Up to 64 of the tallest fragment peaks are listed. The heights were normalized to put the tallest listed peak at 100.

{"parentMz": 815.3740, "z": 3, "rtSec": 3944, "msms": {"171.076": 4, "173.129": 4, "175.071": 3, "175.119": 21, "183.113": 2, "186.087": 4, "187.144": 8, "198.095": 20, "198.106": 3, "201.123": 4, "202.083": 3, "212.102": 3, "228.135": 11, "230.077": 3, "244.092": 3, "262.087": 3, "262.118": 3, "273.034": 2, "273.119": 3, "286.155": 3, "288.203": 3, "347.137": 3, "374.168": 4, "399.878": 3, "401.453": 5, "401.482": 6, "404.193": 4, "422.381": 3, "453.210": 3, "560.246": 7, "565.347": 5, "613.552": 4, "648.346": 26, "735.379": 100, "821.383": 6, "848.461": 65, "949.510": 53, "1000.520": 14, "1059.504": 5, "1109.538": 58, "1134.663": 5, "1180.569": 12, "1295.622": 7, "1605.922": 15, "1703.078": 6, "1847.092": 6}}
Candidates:
1. INDSSC[Carbamidomethyl]VWTSNAC[Carbamidomethyl]TISSSWLR [90%]
Molecular formula: C102H158N30O36S2
Precursor mass error: +4.3 ppm
Intensity explained: 72%
Observed mass: 2443.100 Da
Order taken from the database: I1-N2, D3-N11, S17-W19
Annotation: y1 +R 175.12, y2 +L 288.20, y5 +SSW 648.35, y6 +S 735.38, y7 +I 848.46, y8 +T 949.51, y9 +C[Carbamidomethyl] 1109.54, y10 +A 1180.57, b2 +IN 228.14, IS-CO internal 173.13, SS internal 175.07, IS-H2O internal 183.11, NA internal 186.09, IS internal 201.12, SN internal 202.08, ND internal 230.08, C[Carbamidomethyl]T internal 262.09, SNA internal 273.12, VW internal 286.16, SC[Carbamidomethyl]V internal 347.14, TSNA internal 374.17

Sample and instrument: Derived from Schistosoma mansoni. Sample conditions: material: esophageal fragment; time: adult, 45 days after mouse infection. The protease here was trypsin.